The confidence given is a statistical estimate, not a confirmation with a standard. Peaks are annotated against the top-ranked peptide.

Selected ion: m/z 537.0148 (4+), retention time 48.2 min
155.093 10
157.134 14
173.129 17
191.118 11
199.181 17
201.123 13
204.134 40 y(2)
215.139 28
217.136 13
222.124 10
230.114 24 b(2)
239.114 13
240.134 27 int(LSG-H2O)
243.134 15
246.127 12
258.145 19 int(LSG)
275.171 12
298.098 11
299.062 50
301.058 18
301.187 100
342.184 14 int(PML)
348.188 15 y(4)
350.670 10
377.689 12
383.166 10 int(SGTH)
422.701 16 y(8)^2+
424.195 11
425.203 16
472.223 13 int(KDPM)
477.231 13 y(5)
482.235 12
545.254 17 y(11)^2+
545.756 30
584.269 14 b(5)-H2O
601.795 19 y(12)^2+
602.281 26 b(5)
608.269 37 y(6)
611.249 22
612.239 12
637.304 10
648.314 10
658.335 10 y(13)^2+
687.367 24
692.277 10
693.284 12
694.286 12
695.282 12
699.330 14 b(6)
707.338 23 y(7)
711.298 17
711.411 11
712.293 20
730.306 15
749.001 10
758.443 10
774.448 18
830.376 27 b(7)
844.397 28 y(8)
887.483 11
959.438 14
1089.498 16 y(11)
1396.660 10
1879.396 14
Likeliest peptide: TQEKDPMLLSGTHVMEGSGK [confident]
PTMs: none; Elemental formula: C89H149N25O32S2; Calculated monoisotopic mass: 2144.0242 Da; Error: +2.7 ppm; Bonds covered: 12 of 19; From protein: Calcium-transporting ATPase (atp2b1a, A0A8C4IC83); Protein positions: 249-268; Order not fixed by the main ion series: T1-Q2, E3-D5, S10-T12, G17-S18, G19-K20

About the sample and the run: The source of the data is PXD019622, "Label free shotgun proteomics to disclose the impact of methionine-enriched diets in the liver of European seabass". Derived from Dicentrarchus labrax. Sample details: material: liver; time: 85 days of feeding. Digestion: trypsin. These spectra were measured on Q Exactive.